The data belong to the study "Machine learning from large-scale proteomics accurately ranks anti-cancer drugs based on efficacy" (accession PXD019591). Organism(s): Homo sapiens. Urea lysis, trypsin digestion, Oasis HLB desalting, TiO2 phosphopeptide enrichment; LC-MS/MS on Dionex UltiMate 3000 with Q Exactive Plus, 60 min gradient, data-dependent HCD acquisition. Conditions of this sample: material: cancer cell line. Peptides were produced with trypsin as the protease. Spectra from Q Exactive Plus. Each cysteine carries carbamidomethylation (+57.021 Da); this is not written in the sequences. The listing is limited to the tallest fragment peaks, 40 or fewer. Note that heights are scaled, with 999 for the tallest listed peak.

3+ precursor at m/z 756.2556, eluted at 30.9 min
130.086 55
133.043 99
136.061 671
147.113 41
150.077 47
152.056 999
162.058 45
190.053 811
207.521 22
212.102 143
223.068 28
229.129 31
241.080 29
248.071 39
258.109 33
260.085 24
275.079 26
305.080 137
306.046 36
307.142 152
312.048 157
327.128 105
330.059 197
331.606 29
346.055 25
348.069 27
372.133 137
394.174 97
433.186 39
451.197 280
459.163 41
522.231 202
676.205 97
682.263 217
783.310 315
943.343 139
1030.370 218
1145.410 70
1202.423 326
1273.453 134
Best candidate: [Acetyl]-M[Oxidation]DPNCSCAAGDSCTCAGSCK (confidence 99%)
PTMs: acetylation on the N-terminus and oxidation on M1 | Chemical formula: C81H131N27O37S6 | Calculated mass: 2265.7523 Da | Precursor error: -3.3 ppm | Bond coverage: 15 of 19 | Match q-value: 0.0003 | Measured neutral mass: 2265.745 Da | Order not fixed by the main ion series: P3-C5, S6-A8
Marked peaks:
130.086 55 y1-NH3
133.043 99 imm(C(cam))
136.061 671 ?
147.113 41 y1
150.077 47 ?
152.056 999 ?
162.058 45 a1
190.053 811 b1
207.521 22 ?
212.102 143 int(PN)
223.068 28 ?
229.129 31 ?
241.080 29 b2-CH4SO
248.071 39 int(CS)
258.109 33 ?
260.085 24 int(GDS)
275.079 26 int(NC)
305.080 137 b2
306.046 36 ?
307.142 152 y2
312.048 157 ?
327.128 105 int(DPN)
330.059 197 ?
331.606 29 ?
346.055 25 ?
348.069 27 ?
372.133 137 int(PNC)
394.174 97 y3
433.186 39 y4-H2O
451.197 280 y4
459.163 41 int(PNCS)
522.231 202 y5
676.205 97 b5
682.263 217 y6
783.310 315 y7
943.343 139 y8
1030.370 218 y9
1145.410 70 y10
1202.423 326 y11
1273.453 134 y12